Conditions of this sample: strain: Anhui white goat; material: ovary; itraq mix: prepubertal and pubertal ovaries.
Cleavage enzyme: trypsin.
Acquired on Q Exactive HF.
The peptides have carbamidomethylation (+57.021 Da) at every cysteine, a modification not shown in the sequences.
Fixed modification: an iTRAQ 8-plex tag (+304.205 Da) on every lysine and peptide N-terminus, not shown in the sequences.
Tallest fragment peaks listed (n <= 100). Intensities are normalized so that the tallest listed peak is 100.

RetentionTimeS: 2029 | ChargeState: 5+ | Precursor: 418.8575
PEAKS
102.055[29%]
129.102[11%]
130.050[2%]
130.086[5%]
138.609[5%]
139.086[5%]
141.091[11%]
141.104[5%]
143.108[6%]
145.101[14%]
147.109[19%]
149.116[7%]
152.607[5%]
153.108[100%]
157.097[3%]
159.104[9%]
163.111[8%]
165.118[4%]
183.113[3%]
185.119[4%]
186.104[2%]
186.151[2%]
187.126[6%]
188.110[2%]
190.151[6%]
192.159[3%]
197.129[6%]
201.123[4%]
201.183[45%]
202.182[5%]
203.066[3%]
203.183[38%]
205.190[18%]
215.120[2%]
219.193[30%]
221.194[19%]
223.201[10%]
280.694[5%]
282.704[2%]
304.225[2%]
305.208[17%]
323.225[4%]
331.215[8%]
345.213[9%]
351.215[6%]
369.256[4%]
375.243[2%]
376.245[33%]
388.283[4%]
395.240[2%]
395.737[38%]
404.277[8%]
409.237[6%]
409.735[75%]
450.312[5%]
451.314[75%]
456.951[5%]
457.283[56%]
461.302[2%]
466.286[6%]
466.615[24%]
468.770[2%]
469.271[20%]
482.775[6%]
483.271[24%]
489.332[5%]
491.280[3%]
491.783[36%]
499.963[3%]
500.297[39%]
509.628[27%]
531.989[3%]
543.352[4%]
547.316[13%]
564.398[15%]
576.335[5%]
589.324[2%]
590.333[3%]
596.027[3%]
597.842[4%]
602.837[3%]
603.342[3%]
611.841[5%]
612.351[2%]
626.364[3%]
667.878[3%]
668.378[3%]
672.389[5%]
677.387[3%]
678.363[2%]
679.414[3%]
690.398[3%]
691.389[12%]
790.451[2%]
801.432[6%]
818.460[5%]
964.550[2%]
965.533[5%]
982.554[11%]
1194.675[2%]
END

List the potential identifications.
VREEFKELK
Confidence: near certain
Lower-ranked matches: -

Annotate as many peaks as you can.
102.055 Imm-E, 280.694 b2^2+, 282.704 y2^2+, 305.208 intact tag, 345.213 b3^2+, 404.277 b1, 409.735 b4^2+, 451.314 y1, 466.615 b6^3+, 483.271 b5^2+, 509.628 b7^3+, 543.352 b2-17, 547.316 b8^3+, 564.398 y2, 672.389 b3-17, 801.432 b4-17, 818.460 b4, 965.533 b5

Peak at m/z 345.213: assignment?
The peak at m/z 345.213 is assigned to b3^2+, which represents the first 3 residues (VRE), charge 2+.

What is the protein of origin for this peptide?
Prelamin-A/C (A0A8C2NHG0), residues 109 to 117 (shared; other genes: 5).

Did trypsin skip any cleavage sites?
2, located after R2 and K6.